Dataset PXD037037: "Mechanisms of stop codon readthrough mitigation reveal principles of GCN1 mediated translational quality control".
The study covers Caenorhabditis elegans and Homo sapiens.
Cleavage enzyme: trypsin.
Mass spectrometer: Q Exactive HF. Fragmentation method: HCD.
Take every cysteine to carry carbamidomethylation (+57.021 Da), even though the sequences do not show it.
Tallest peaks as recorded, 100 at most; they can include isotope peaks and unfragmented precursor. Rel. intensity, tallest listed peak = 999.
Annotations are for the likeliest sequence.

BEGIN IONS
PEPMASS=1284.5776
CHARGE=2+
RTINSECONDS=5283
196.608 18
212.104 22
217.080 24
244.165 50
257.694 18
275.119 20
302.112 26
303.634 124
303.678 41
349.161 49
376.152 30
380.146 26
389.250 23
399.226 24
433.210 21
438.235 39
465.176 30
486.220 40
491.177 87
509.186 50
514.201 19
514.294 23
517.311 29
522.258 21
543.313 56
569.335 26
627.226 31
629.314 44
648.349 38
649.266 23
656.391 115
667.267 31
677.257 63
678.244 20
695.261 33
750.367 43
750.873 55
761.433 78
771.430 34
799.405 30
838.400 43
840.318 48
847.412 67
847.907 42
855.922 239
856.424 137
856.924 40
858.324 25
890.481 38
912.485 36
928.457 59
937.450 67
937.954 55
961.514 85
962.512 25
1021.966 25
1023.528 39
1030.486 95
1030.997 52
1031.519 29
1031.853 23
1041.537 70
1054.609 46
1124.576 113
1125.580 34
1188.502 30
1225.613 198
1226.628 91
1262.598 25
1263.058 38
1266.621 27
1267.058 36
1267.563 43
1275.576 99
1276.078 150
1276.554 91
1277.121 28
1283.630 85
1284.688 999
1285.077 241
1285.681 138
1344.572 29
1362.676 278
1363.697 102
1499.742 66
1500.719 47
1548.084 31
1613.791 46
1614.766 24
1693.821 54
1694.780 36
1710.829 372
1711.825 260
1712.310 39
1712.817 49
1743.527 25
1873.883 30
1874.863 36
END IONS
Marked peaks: 212.104 int PN, 302.112 int DW, 349.161 int PNH, 376.152 b3-H2O, 380.146 int TYD, 389.250 y3, 465.176 int YDW, 486.220 int PNHH, 491.177 b4-H2O, 509.186 b4, 517.311 y4, 648.349 y5, 667.267 a5, 677.257 b5-H2O, 695.261 b5, 750.367 y12++, 750.873 y12++ 13C, 761.433 y6, 840.318 b6-H2O, 847.412 y14-NH3++, 847.907 y14-NH3++ 13C, 855.922 y14++, 856.424 y14++ 13C, 856.924 y14++ 13C2, 858.324 b6, 890.481 y7, 928.457 y15-H2O++, 937.450 y15++, 937.954 y15++ 13C, 961.514 y8, 962.512 y8 13C, 1021.966 y16-NH3++, 1030.486 y16++, 1124.576 y9, 1125.580 y9 13C, 1188.502 b19-H2O++, 1225.613 y10, 1275.576 p-H2O++, 1276.078 p-H2O++ 13C, 1362.676 y11, 1499.742 y12, 1613.791 y13, 1693.821 y14-NH3, 1710.829 y14, 1711.825 y14 13C, 1712.817 y14 13C2, 1873.883 y15
Assignment: ETYDWYPNHHTYAELMQTLR - 99%
Precursor mass error: -5.2 ppm | Matched intensity: 51% | From protein: Small ribosomal subunit protein mS33 (MRPS33, Q9Y291) | Location: 47-66 | Order taken from the database: E1-D4, T18-R20